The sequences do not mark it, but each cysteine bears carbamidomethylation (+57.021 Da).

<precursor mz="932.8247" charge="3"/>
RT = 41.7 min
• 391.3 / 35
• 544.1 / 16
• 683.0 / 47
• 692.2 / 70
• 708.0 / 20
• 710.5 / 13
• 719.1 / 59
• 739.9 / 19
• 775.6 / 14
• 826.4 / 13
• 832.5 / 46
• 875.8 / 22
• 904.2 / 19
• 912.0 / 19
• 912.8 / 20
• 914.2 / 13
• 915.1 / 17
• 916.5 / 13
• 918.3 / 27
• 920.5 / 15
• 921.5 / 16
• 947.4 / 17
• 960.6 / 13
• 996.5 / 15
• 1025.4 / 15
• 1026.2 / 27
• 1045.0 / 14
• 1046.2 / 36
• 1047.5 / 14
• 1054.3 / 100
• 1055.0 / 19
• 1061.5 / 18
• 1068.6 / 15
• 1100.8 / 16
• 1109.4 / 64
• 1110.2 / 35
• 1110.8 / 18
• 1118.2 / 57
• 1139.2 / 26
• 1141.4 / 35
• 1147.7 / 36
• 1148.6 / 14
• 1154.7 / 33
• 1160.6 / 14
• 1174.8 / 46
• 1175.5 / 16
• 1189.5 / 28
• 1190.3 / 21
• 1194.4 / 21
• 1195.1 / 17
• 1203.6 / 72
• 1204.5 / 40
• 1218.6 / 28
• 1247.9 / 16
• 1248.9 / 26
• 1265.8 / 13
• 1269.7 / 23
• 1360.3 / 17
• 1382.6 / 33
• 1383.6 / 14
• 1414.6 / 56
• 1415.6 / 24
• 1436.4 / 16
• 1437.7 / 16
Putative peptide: ATEFIQGGWEKLPGLTVTNQNVPFK, carrying a sodium ion in place of a proton (+21.982 Da) at an undetermined site
Posterior probability: 0.90
Species: Lactiplantibacillus plantarum | Measured neutral mass: 2795.452 Da
Annotated peaks:
• 391.3 / 35 [y3]
• 544.1 / 16 [b5-H2O]
• 683.0 / 47 [?]
• 692.2 / 70 [b12++]
• 708.0 / 20 [y13++]
• 710.5 / 13 [?]
• 719.1 / 59 [?]
• 739.9 / 19 [?]
• 775.6 / 14 [?]
• 826.4 / 13 [?]
• 832.5 / 46 [y22+++]
• 875.8 / 22 [?]
• 904.2 / 19 [y16++]
• 912.0 / 19 [?]
• 912.8 / 20 [?]
• 914.2 / 13 [?]
• 915.1 / 17 [?]
• 916.5 / 13 [b17-H2O++]
• 918.3 / 27 [?]
• 920.5 / 15 [?]
• 921.5 / 16 [?]
• 947.4 / 17 [y8]
• 960.6 / 13 [?]
• 996.5 / 15 [?]
• 1025.4 / 15 [y18++]
• 1026.2 / 27 [?]
• 1045.0 / 14 [?]
• 1046.2 / 36 [?]
• 1047.5 / 14 [?]
• 1054.3 / 100 [y19++]
• 1055.0 / 19 [?]
• 1061.5 / 18 [?]
• 1068.6 / 15 [?]
• 1100.8 / 16 [?]
• 1109.4 / 64 [?]
• 1110.2 / 35 [?]
• 1110.8 / 18 [?]
• 1118.2 / 57 [y20++]
• 1139.2 / 26 [?]
• 1141.4 / 35 [b10]
• 1147.7 / 36 [y10]
• 1148.6 / 14 [y10 M+1]
• 1154.7 / 33 [?]
• 1160.6 / 14 [?]
• 1174.8 / 46 [y21++]
• 1175.5 / 16 [?]
• 1189.5 / 28 [?]
• 1190.3 / 21 [?]
• 1194.4 / 21 [?]
• 1195.1 / 17 [?]
• 1203.6 / 72 [b22++]
• 1204.5 / 40 [?]
• 1218.6 / 28 [?]
• 1247.9 / 16 [?]
• 1248.9 / 26 [?]
• 1265.8 / 13 [?]
• 1269.7 / 23 [b11]
• 1360.3 / 17 [?]
• 1382.6 / 33 [b12]
• 1383.6 / 14 [b12 M+1]
• 1414.6 / 56 [y13]
• 1415.6 / 24 [y13 M+1]
• 1436.4 / 16 [?]
• 1437.7 / 16 [?]

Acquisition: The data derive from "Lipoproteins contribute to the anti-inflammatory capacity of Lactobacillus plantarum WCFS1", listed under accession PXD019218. The sample was sourced from Lactiplantibacillus plantarum WCFS1. Recorded for this sample: strain: WCFS1; material: culture supernatant proteins; medium: chemically defined medium; extract: TCA precipitation, SDS-PAGE gel slices; genotype: lgt deletion mutant; fraction: gel slice 5. The protein sample was treated with trypsin for digestion. Measured on LTQ Orbitrap (CID). Fragment masses are of low resolution, good to about 0.5 m/z.